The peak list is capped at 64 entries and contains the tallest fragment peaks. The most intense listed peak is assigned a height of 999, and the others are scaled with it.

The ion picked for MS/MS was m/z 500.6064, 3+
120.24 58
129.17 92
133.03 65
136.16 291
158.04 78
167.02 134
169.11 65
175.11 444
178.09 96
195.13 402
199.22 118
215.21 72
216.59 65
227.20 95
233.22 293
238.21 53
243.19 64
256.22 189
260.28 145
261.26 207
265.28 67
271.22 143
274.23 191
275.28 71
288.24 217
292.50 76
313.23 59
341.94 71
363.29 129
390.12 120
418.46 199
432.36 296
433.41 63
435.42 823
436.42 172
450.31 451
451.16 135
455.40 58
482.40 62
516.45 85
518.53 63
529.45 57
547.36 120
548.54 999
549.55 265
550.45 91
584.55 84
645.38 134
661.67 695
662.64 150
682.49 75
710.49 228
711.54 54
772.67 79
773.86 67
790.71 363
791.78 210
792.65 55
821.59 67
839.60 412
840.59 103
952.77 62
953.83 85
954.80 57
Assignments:
175.11 → y1
288.24 → y2
435.42 → y3
548.54 → y4
661.67 → y5
790.71 → y6
953.83 → y7
195.13 → b2
363.29 → b4
450.31 → b5
547.36 → b6
710.49 → b7
839.60 → b8
952.77 → b9
271.22 → y2-NH3
418.46 → y3-NH3
772.67 → y6-H2O
432.36 → b5-H2O
529.45 → b6-H2O
265.28 → b6-H2O^2
821.59 → b8-H2O
274.23 → b6^2 or b3-H2O
120.24 → imm(F)
136.16 → imm(Y)
433.41 → b5-H2O M+1
436.42 → y3 M+1
451.16 → b5 M+1
549.55 → y4 M+1
662.64 → y5 M+1
711.54 → b7 M+1
791.78 → y6 M+1
840.59 → b8 M+1
954.80 → y7 M+1
Proposed sequence: GHPASPYEIIFLR
Confidence: near certain, 99%
PTMs: none | Explained intensity: 73% | Measured neutral mass: 1498.797 Da | Peptide ends: one end was not made by the enzyme | Residues whose order the peaks leave open: G1-H2, P3-A4

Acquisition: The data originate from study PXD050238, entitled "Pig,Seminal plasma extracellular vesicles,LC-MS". The analysed material came from Sus scrofa domesticus. Conditions of this sample: strain: Yorkshire; material: seminal plasma extracellular vesicles; extract: ultracentrifugation-isolated vesicles, urea lysis, FASP trypsin digest. Enzyme used for proteolysis: trypsin. Fragment spectra were generated by HCD and measured on Orbitrap Fusion. The fragment scans are low resolution (about ±0.5 m/z).